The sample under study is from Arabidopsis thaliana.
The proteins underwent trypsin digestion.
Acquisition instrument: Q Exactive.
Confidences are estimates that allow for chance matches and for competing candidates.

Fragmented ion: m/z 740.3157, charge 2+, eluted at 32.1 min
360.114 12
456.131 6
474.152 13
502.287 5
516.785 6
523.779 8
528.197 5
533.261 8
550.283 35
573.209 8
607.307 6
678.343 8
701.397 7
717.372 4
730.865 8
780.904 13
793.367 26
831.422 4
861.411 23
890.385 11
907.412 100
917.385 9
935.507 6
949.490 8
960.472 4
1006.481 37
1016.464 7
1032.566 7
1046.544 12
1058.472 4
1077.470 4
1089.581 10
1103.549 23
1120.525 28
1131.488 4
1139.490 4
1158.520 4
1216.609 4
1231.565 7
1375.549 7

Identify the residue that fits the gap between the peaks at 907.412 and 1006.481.
For a gap of 99.069, the match is valine (V), with residue mass 99.068.

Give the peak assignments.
{"550.283": "y4", "678.343": "y5 +Q", "793.367": "y6 +S(fo)", "907.412": "y7 +N", "1006.481": "y8 +V", "1120.525": "y9 +N", "474.152": "b4", "533.261": "y4-NH3", "890.385": "y7-NH3", "1231.565": "y10-H2O"}

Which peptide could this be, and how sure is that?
{"DDENVNS(fo)QPFMR": "90%"}